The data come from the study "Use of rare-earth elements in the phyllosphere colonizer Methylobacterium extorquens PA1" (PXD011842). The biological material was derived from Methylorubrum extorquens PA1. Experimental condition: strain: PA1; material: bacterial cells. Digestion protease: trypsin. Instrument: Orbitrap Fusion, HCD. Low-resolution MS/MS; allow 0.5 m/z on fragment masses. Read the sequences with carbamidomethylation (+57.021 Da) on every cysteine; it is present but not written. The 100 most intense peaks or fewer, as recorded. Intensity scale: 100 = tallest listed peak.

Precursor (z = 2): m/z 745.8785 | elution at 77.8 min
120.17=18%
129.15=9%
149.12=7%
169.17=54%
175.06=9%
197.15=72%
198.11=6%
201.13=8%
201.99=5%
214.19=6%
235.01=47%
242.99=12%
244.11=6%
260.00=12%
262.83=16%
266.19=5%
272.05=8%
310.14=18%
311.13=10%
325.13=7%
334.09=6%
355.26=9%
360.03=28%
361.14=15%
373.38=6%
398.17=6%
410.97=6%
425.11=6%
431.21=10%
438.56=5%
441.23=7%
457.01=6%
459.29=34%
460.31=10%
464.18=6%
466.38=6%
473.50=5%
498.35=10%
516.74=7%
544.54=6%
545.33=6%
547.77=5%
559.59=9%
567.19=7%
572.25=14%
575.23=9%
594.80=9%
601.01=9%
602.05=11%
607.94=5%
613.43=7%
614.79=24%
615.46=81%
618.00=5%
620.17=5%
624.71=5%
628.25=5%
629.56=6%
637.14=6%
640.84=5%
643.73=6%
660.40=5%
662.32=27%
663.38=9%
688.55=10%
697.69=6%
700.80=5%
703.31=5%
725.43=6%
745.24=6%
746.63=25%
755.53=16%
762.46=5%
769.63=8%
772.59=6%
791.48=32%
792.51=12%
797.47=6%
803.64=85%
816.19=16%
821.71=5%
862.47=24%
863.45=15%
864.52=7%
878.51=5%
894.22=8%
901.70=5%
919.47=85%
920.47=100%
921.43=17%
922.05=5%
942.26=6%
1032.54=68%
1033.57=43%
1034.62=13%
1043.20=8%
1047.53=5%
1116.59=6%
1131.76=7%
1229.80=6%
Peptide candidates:
#1 DFPVLGAESLEASR (confident)
Chemical formula: C65H103N17O23
Calculated monoisotopic mass: 1489.7413 Da
Intensity explained: 37%
Bonds covered: 11 of 13
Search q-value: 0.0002
Order not fixed by the main ion series: L10-A12
Peak assignments: imm(F) 120.17, y1 175.06, a2 235.01, b3 360.03, a4 431.21, b4-H2O 441.23, b4 459.29, b4 isotope 460.31, b5 572.25, y5 575.23, y12^2+ 614.79, y6 662.32, y6 isotope 663.38, y13^2+ 688.55, y7 791.48, y7 isotope 792.51, y8 862.47, y8 isotope 863.45, y9 919.47, y10 1032.54, y10 isotope 1033.57, y11 1131.76, b12 1229.80